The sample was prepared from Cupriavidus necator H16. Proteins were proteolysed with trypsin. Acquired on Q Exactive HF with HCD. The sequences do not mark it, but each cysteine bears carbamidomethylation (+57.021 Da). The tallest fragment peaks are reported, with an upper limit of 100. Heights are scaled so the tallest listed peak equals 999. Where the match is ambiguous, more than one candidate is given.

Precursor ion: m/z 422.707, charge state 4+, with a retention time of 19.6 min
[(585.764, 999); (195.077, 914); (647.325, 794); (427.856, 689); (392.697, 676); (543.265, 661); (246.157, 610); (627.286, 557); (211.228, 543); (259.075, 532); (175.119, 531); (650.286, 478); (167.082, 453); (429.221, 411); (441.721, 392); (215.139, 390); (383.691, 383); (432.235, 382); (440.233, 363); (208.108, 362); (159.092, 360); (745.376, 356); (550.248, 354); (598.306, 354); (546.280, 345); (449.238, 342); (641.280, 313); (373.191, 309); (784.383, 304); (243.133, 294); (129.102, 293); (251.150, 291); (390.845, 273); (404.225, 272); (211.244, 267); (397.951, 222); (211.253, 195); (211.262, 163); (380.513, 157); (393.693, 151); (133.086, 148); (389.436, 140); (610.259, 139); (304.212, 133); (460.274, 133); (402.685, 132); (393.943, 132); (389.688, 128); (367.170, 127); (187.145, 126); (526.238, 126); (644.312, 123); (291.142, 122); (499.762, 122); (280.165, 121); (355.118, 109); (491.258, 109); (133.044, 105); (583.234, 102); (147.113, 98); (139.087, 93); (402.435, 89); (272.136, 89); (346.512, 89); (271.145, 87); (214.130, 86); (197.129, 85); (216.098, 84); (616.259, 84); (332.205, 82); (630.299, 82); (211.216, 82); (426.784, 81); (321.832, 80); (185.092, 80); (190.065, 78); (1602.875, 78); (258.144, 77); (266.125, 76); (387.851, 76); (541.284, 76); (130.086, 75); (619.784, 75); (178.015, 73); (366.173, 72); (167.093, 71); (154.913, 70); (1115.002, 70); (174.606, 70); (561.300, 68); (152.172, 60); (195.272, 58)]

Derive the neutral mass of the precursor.
First m/z − 1.00728, then × 4: 1686.799 Da.

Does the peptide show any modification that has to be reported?
Yes, it has oxidation on M6.

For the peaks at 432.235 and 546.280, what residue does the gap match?
They sit 114.045 apart, and that matches asparagine (N) (residue mass 114.043).

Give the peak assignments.
imm. W: 159.09
y1: 175.12
y3-NH3^2+: 208.11
b2: 214.13
y2: 246.16
b5^2+: 272.14
y6-H2O^2+: 383.69
y6^2+: 392.70
b4: 429.22
y3: 432.24
y7-H2O^2+: 440.23
y7^2+: 449.24
y8^2+: 499.76
b5-NH3: 526.24
b5: 543.27
y4: 546.28
b11-H2O^2+: 619.78
y10^2+: 630.30
y5: 647.33
y6: 784.38

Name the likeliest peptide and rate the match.
GRTNNM[+15.9949]TLHTNWAR
P(correct): 99%
Probably mixed in: EM[+15.9949]LEAGCHFGHQTR [z=4] - y3 404.23, y4 541.28, y5 598.31, y6 745.38